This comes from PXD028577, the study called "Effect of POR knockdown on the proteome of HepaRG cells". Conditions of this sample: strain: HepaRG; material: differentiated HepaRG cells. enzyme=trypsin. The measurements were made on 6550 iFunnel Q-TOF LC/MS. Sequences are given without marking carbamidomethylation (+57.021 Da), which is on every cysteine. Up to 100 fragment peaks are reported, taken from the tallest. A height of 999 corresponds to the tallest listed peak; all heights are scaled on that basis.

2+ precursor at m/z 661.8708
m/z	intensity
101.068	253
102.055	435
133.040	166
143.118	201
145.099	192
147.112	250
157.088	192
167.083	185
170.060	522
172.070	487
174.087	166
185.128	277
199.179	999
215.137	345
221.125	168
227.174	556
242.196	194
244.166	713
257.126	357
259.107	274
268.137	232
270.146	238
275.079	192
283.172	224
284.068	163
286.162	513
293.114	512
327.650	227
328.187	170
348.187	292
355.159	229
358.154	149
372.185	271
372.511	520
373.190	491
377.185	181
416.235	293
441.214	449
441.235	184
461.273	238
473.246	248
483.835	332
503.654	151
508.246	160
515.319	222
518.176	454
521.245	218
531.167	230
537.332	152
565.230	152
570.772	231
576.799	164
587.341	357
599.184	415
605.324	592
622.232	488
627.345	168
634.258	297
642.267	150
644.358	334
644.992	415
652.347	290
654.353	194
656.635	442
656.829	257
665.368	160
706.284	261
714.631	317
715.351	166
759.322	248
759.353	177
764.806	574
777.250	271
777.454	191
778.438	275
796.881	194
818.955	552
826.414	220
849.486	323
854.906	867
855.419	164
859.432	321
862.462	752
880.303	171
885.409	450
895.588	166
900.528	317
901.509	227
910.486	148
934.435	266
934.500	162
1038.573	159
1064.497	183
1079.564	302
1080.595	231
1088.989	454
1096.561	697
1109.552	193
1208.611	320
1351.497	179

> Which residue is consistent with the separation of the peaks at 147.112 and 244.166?
The spacing of 97.054 matches proline (P), whose residue mass is 97.053.

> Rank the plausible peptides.
#1 LLYAFAEATVPK (confidence 0.99)

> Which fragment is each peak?
102.055 immonium E | 147.112 y1 | 199.179 a2 | 227.174 b2 | 244.166 y2 | 461.273 b4 | 515.319 y5 | 605.324 y11^2 | 644.358 y6 | 862.462 y8 | 1079.564 b10 | 1096.561 y10

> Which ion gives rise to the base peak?
Ion a2 is the peak at m/z 199.179: the first 2 residues (LL), charge 1+, minus CO.